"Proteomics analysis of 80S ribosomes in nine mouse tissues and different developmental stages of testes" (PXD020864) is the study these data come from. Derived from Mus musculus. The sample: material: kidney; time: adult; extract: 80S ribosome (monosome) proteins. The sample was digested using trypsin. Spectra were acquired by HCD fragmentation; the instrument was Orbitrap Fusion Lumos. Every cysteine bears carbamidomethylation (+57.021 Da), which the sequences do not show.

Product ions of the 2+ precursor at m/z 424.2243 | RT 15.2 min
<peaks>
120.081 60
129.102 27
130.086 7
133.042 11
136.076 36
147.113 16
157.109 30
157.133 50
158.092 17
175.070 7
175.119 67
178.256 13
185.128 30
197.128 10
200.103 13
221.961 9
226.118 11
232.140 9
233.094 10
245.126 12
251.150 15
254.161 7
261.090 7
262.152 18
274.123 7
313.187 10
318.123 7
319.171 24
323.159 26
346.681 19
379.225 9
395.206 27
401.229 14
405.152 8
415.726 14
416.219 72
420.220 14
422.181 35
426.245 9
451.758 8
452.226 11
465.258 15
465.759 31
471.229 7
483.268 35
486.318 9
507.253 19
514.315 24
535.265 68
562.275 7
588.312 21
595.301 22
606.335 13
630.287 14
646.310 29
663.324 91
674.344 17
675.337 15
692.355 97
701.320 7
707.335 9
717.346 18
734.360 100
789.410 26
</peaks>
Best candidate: IAQLCSR (confident, 99%)
Mods: only the fixed ones
Mass error: -4.9 ppm
Backbone bonds with an ion: 6 of 6
Protein match: Cubilin (Cubn, Q9JLB4)
Measured neutral mass: 846.434 Da
Annotation: 175.119 y1, 262.152 y2, 422.181 y3, 535.265 y4, 663.324 y5, 734.360 y6, 185.128 b2, 313.187 b3, 157.109 y1-H2O, 158.092 y1-NH3, 245.126 y2-NH3, 405.152 y3-NH3, 323.159 y5-H2O++, 157.133 a2, 133.042 C(cam) immonium